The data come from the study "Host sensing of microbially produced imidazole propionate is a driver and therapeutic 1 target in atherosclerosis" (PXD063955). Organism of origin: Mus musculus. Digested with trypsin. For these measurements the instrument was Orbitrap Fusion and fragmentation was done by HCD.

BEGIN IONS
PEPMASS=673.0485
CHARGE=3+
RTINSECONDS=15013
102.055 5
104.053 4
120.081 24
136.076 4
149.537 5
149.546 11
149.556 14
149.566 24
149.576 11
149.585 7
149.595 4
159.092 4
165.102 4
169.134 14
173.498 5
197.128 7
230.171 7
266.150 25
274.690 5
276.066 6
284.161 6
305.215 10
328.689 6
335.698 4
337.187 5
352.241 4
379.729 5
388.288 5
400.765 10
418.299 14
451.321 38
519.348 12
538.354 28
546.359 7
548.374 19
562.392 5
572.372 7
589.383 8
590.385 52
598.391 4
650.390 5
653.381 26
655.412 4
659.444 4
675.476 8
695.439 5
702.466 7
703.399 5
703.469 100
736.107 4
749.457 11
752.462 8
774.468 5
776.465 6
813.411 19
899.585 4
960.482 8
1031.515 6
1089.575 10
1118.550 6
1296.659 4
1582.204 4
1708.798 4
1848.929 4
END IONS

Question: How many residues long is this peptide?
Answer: 13 amino acid residues.

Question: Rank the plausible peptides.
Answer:
- [TMTpro]-LTAIPVSAFC[Carbamidomethyl]DSK[TMTpro] [firm, 99%]

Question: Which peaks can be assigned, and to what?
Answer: 120.081 [imm(F)], 169.134 [internal PV-CO], 197.128 [internal PV], 266.150 [internal PVS-H2O], 276.066 [internal C[Carbamidomethyl]D], 284.161 [internal PVS], 305.215 [cleaved tag], 418.299 [b1], 451.321 [y1], 519.348 [b2], 538.354 [y2], 562.392 [a3], 572.372 [b3-H2O], 590.385 [b3], 653.381 [y3], 675.476 [a4], 703.469 [b4], 813.411 [y4], 899.585 [b6], 960.482 [y5], 1031.515 [y6], 1118.550 [y7], 1296.659 [y9-H2O]